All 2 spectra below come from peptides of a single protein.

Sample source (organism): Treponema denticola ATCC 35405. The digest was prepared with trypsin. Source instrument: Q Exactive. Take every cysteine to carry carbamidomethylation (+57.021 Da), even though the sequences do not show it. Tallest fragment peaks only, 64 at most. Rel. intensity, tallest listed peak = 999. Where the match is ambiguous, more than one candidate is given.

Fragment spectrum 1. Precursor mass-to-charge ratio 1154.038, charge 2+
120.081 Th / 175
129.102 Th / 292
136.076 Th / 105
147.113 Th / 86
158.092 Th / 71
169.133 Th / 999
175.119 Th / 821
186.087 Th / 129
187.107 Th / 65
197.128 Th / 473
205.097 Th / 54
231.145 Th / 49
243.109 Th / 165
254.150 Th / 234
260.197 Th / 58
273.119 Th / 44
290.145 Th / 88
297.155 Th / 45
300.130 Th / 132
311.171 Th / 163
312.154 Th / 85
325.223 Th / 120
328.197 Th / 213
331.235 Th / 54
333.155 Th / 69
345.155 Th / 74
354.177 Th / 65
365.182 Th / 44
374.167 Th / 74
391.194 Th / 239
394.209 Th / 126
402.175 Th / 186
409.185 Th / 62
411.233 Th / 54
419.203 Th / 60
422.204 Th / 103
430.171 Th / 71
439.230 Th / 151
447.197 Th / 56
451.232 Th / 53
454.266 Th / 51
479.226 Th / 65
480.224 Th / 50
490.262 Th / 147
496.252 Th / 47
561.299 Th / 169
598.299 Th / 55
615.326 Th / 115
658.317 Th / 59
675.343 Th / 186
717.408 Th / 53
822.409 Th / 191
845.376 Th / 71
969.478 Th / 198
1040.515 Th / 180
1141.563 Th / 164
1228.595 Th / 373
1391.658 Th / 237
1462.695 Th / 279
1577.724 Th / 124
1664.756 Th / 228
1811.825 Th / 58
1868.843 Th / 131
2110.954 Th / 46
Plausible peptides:
- PVGGQGFSDAYSTAFFNAVTDR 0.99
Fragment assignments:
120.081 Th / 175 [immonium F]
129.102 Th / 292 [?]
136.076 Th / 105 [immonium Y]
147.113 Th / 86 [?]
158.092 Th / 71 [y1-NH3]
169.133 Th / 999 [a2]
175.119 Th / 821 [y1]
186.087 Th / 129 [int. GQ]
187.107 Th / 65 [?]
197.128 Th / 473 [b2]
205.097 Th / 54 [int. GF]
231.145 Th / 49 [?]
243.109 Th / 165 [int. GGQ]
254.150 Th / 234 [b3]
260.197 Th / 58 [?]
273.119 Th / 44 [y2-NH3]
290.145 Th / 88 [y2]
297.155 Th / 45 [?]
300.130 Th / 132 [int. GGQG]
311.171 Th / 163 [b4]
312.154 Th / 85 [?]
325.223 Th / 120 [?]
328.197 Th / 213 [?]
331.235 Th / 54 [?]
333.155 Th / 69 [int. QGF]
345.155 Th / 74 [?]
354.177 Th / 65 [?]
365.182 Th / 44 [?]
374.167 Th / 74 [y3-NH3]
391.194 Th / 239 [y3]
394.209 Th / 126 [?]
402.175 Th / 186 [?]
409.185 Th / 62 [int. FFN]
411.233 Th / 54 [a5]
419.203 Th / 60 [?]
422.204 Th / 103 [b5-NH3]
430.171 Th / 71 [?]
439.230 Th / 151 [b5]
447.197 Th / 56 [?]
451.232 Th / 53 [?]
454.266 Th / 51 [?]
479.226 Th / 65 [b6-NH3]
480.224 Th / 50 [int. AFFN]
490.262 Th / 147 [y4]
496.252 Th / 47 [b6]
561.299 Th / 169 [y5]
598.299 Th / 55 [?]
615.326 Th / 115 [?]
658.317 Th / 59 [y6-NH3]
675.343 Th / 186 [y6]
717.408 Th / 53 [?]
822.409 Th / 191 [y7]
845.376 Th / 71 [b9]
969.478 Th / 198 [y8]
1040.515 Th / 180 [y9]
1141.563 Th / 164 [y10]
1228.595 Th / 373 [y11]
1391.658 Th / 237 [y12]
1462.695 Th / 279 [y13]
1577.724 Th / 124 [y14]
1664.756 Th / 228 [y15]
1811.825 Th / 58 [y16]
1868.843 Th / 131 [y17]
2110.954 Th / 46 [y20]

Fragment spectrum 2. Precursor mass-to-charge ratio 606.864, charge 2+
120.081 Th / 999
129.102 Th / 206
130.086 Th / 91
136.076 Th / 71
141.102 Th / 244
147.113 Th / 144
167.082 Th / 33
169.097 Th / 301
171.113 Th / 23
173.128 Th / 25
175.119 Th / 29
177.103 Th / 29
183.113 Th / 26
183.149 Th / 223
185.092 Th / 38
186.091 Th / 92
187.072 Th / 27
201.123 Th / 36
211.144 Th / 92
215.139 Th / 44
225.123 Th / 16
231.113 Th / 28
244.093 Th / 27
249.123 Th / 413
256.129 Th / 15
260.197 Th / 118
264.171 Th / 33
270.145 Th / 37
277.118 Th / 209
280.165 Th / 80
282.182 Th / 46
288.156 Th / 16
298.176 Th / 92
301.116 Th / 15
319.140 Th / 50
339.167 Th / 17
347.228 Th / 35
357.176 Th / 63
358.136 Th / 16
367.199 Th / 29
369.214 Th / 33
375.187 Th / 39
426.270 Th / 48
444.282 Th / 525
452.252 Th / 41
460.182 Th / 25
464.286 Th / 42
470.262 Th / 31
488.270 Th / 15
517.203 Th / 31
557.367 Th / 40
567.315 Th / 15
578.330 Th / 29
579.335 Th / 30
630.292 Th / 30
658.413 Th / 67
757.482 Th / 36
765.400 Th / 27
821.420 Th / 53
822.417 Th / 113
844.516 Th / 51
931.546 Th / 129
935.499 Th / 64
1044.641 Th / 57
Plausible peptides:
- APLSSVTLPSLK 0.99
Fragment assignments:
120.081 Th / 999 [?]
129.102 Th / 206 [y1-H2O]
130.086 Th / 91 [y1-NH3]
136.076 Th / 71 [?]
141.102 Th / 244 [a2]
147.113 Th / 144 [y1]
167.082 Th / 33 [?]
169.097 Th / 301 [b2]
171.113 Th / 23 [?]
173.128 Th / 25 [?]
175.119 Th / 29 [?]
177.103 Th / 29 [?]
183.113 Th / 26 [?]
183.149 Th / 223 [?]
185.092 Th / 38 [?]
186.091 Th / 92 [?]
187.072 Th / 27 [?]
201.123 Th / 36 [?]
211.144 Th / 92 [?]
215.139 Th / 44 [?]
225.123 Th / 16 [?]
231.113 Th / 28 [?]
244.093 Th / 27 [?]
249.123 Th / 413 [?]
256.129 Th / 15 [?]
260.197 Th / 118 [y2]
264.171 Th / 33 [b3-H2O]
270.145 Th / 37 [int. LSS-H2O]
277.118 Th / 209 [?]
280.165 Th / 80 [int. PLS-H2O]
282.182 Th / 46 [b3]
288.156 Th / 16 [int. LSS]
298.176 Th / 92 [int. PLS]
301.116 Th / 15 [?]
319.140 Th / 50 [?]
339.167 Th / 17 [?]
347.228 Th / 35 [y3]
357.176 Th / 63 [?]
358.136 Th / 16 [?]
367.199 Th / 29 [?]
369.214 Th / 33 [b4]
375.187 Th / 39 [int. SSVT]
426.270 Th / 48 [y4-H2O]
444.282 Th / 525 [y4]
452.252 Th / 41 [?]
460.182 Th / 25 [?]
464.286 Th / 42 [?]
470.262 Th / 31 [?]
488.270 Th / 15 [?]
517.203 Th / 31 [?]
557.367 Th / 40 [y5]
567.315 Th / 15 [?]
578.330 Th / 29 [?]
579.335 Th / 30 [?]
630.292 Th / 30 [?]
658.413 Th / 67 [y6]
757.482 Th / 36 [y7]
765.400 Th / 27 [?]
821.420 Th / 53 [?]
822.417 Th / 113 [?]
844.516 Th / 51 [y8]
931.546 Th / 129 [y9]
935.499 Th / 64 [?]
1044.641 Th / 57 [?]

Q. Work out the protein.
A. Lipoprotein, putative (TDE_1072, Q73NT0).

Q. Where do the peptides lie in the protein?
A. PVGGQGFSDAYSTAFFNAVTDR (430-451), APLSSVTLPSLK (573-584).

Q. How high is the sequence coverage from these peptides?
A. Sequence coverage is 4% (34 of 871 residues).